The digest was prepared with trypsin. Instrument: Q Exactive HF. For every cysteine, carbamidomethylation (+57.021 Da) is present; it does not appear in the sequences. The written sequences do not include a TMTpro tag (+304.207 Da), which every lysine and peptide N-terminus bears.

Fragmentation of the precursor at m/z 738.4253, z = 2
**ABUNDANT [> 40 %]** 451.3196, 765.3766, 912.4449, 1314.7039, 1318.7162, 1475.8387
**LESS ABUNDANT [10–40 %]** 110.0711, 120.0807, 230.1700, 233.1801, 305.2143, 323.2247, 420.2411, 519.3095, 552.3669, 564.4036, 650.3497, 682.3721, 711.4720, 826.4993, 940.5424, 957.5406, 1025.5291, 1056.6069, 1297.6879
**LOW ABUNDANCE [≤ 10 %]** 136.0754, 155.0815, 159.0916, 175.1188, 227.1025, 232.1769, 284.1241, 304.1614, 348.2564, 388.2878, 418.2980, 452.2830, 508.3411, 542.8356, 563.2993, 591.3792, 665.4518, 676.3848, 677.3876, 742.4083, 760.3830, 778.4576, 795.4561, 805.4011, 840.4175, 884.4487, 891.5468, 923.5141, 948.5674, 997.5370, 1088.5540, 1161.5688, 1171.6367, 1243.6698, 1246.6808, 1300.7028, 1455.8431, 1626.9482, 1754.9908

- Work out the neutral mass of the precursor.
  1474.836 Da = 2 × (m/z − 1.00728).

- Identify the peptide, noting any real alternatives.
  DVMDFIK (99%)

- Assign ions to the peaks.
  1475.84 = precursor, 765.38 = b4, 451.32 = y1, 912.44 = b5, 420.24 = b1, 1025.53 = b6, 711.47 = y3, 305.21 = cleaved tag, 120.08 = immonium F, 564.40 = y2, 519.31 = b2, 650.35 = b3, 957.54 = y5, 1056.61 = y6, 826.50 = y4, 884.45 = a5, 997.54 = a6

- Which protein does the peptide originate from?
  Zinc finger ZZ-type and EF-hand domain containing 1 (Zzef1, D3ZG78), residues 1557 to 1563 (not unique: other genes encoding it, 1).

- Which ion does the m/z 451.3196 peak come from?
  Peak m/z 451.3196 -> y1: the last residue (K), charge 1+.

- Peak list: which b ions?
  b1, b2, b3, b4, b5 and b6.

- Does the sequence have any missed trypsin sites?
  Zero missed sites.